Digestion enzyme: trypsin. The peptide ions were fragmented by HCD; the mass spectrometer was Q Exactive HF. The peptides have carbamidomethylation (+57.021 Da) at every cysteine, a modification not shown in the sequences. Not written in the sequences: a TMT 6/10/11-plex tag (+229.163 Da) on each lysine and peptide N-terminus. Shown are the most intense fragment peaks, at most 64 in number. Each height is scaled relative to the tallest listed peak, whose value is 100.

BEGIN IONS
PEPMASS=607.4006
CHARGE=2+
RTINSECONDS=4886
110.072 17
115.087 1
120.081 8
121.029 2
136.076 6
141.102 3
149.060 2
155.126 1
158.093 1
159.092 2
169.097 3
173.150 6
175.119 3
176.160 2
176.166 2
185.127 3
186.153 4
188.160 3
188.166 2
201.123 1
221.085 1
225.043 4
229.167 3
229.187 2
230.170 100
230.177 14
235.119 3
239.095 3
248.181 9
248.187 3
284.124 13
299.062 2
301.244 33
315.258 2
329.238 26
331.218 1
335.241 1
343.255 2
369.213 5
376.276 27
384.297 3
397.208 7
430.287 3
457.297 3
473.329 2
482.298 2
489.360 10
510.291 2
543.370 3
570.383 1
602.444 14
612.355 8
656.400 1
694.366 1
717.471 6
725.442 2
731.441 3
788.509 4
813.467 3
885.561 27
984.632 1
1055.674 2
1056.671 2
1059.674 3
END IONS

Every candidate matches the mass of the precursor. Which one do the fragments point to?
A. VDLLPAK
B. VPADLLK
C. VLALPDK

Option B. The matched b and y ions number 3 for A, 9 for B and 3 for C.

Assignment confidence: 0.99
Fragment annotation: 230.170 intact tag | 301.244 a1 | 885.561 y6 | 376.276 y1 | 329.238 b1 | 602.444 y3 | 284.124 int(PAD) | 489.360 y2 | 612.355 b4 | 397.208 int(PADL) | 717.471 y4 | 788.509 y5 | 510.291 int(PADLL) | 725.442 b5